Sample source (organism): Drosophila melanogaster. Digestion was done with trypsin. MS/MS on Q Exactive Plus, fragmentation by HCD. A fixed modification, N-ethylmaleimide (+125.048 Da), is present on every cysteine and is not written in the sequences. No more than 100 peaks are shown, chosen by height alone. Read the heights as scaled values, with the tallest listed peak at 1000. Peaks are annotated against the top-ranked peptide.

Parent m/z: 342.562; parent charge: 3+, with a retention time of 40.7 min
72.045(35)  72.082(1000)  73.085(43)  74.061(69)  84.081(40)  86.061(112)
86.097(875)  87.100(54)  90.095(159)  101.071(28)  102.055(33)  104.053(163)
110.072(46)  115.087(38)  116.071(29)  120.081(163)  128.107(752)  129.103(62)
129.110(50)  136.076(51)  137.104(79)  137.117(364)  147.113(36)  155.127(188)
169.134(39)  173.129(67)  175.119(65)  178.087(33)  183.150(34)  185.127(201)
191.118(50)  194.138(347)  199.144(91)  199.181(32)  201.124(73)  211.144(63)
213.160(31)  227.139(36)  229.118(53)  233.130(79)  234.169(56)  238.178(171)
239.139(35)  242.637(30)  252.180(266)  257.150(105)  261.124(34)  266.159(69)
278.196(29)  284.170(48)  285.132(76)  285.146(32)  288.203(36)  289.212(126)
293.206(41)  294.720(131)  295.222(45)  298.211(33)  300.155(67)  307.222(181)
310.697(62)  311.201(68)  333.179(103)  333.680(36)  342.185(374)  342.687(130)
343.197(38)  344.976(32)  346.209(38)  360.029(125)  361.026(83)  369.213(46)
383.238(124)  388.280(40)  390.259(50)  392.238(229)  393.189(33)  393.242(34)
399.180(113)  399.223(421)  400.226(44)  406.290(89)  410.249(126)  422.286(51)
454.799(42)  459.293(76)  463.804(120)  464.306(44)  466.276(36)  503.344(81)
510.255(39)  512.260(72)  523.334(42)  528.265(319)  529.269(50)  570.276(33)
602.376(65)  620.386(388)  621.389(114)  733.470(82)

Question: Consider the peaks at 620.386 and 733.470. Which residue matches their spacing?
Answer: A difference of 113.084 is observed; it matches leucine or isoleucine (L/I), residue mass 113.084.

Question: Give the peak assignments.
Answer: 72.082 -> Imm-V | 73.085 -> Imm-V isotope | 74.061 -> Imm-T | 86.097 -> Imm-L/I | 87.100 -> Imm-L/I isotope | 129.103 -> a2 | 137.117 -> y1-H2O | 155.127 -> y1 | 234.169 -> y2-H2O | 252.180 -> y2 | 293.206 -> b3 | 307.222 -> internal-GK(+8)I | 310.697 -> y6++ | 369.213 -> internal-PLGT | 388.280 -> b4-H2O | 392.238 -> y4-H2O | 393.242 -> y4-H2O isotope | 406.290 -> b4 | 410.249 -> y4 | 454.799 -> y9-H2O++ | 463.804 -> y9++ | 464.306 -> y9++ isotope | 503.344 -> b5 | 523.334 -> y5 | 602.376 -> y6-H2O | 620.386 -> y6 | 621.389 -> y6 isotope | 733.470 -> y7

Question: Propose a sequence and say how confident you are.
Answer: VGK(+8)IPLGTPK(+8) (confidence 0.99)

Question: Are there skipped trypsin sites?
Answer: Missed cleavages: none.